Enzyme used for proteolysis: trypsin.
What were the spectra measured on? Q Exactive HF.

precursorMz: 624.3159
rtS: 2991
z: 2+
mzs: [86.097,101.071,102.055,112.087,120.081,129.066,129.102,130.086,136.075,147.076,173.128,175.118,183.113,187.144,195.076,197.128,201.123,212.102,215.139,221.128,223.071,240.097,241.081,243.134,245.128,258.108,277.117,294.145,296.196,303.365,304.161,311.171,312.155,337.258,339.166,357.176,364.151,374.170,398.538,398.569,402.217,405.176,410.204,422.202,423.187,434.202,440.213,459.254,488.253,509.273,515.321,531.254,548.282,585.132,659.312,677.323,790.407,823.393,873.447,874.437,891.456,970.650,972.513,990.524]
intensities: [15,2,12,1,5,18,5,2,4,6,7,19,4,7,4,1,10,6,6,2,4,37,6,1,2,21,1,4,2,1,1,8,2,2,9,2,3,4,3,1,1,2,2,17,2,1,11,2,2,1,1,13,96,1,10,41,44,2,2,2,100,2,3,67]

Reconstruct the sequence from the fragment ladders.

Taking the precursor at m/z 624.3159 with its charge of 2+, we get a neutral mass of 1246.617 Da.

y ladder as read from the C-terminus, with water plus a proton (19.018) as the base:
y1 175.118: +156.100 = R
y2 304.161: +129.043 = E
y4 548.282: +244.121 = a gap that fits F + P, or L/I + M (order open)
y5 677.323: +129.041 = E
y6 790.407: +113.084 = L/I
y7 891.456: +101.049 = T
y8 990.524: +99.068 = V
From the last y ion up to MH+: 257.10 = a gap that fits A + W, or C(+57.02) + P, or E + Q (order open)

b series, read from the N-terminus, beginning at a proton (1.007):
b2 258.108: +257.101 = a gap that fits A + W, or C(+57.02) + P, or E + Q (order open)
b3 357.176: +99.068 = V

Putting the steps together: <257.101>VTLE<244.121>ER. This is not a full sequence. Each L may be isoleucine.

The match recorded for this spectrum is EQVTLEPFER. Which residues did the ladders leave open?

The gap of 257.101 is EQ, calculated 257.101.
The gap of 244.121 is PF, calculated 244.121.
Whole peptide: calculated 1246.619 Da, measured 1246.617.

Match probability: 0.99
Peak annotations:
- 891.456: y7
- 548.282: y4
- 990.524: y8
- 790.407: y6
- 677.323: y5
- 240.097: b2-H2O
- 258.108: b2
- 175.118: y1
- 86.097: imm(L/I)
- 531.254: y4-NH3
- 102.055: a1
- 440.213: b4-H2O
- 201.123: int VT
- 659.312: y5-H2O
- 339.166: y5++
- 187.144: int TL-CO
- 173.128: int VT-CO
- 215.139: int TL
- 241.081: b2-NH3
- 120.081: imm(F)
- 183.113: int VT-H2O
- 374.170: int EPF
- 972.513: y8-H2O
- 245.128: int PF
- 873.447: y7-H2O
- 101.071: imm(Q)
- 874.437: y7-NH3
- 357.176: b3
- 304.161: y2
- 197.128: int TL-H2O
- 277.117: int FE
- 112.087: imm(R-NH3)
- 434.202: y3-NH3
- 243.134: int LE